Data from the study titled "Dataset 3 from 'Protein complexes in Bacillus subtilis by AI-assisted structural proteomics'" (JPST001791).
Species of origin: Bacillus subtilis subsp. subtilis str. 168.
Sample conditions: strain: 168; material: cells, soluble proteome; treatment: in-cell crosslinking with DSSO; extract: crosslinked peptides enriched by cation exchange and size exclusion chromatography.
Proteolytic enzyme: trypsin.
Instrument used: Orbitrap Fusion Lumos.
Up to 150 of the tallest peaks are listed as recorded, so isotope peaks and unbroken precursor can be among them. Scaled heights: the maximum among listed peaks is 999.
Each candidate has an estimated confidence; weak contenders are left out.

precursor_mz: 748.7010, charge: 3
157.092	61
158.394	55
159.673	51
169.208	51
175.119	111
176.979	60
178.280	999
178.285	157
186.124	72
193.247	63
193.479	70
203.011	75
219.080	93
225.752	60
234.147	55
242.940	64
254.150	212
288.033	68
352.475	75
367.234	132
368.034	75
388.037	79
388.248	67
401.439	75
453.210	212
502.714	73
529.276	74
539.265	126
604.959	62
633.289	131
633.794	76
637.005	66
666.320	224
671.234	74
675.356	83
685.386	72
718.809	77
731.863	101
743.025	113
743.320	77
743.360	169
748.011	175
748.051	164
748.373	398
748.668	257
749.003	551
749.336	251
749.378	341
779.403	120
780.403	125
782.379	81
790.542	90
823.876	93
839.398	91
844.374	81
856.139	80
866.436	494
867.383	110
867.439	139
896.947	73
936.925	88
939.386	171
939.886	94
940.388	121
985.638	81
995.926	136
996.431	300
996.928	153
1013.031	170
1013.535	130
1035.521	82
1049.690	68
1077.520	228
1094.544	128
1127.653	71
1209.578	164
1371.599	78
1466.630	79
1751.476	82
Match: GTTHNLSAGPVDDLSINVYDR
Reliability: 99%
Monoisotopic mass: 2243.0818 Da
Bond coverage: 10 of 20
Protein match: Dimodular nonribosomal peptide synthase (dhbF, P45745)
Species: Bacillus subtilis
Precursor neutral mass: 2243.081 Da
Residues the ladder does not order: G1-A8, P10-V11, N17-V18, Y19-D20
Peak annotations:
* 175.119 = y1
* 254.150 = int. GPV
* 453.210 = y3
* 539.265 = y9-NH3^2+
* 633.289 = b13^2+
* 633.794 = b13^2+ isotope
* 666.320 = y5
* 731.863 = y13^2+
* 743.025 = parent-NH3^3+
* 743.360 = parent-NH3^3+ isotope
* 779.403 = y6
* 782.379 = b8
* 839.398 = b9
* 866.436 = y7
* 867.439 = y7 isotope
* 1035.521 = b11
* 1077.520 = y9-NH3
* 1094.544 = y9
* 1209.578 = y10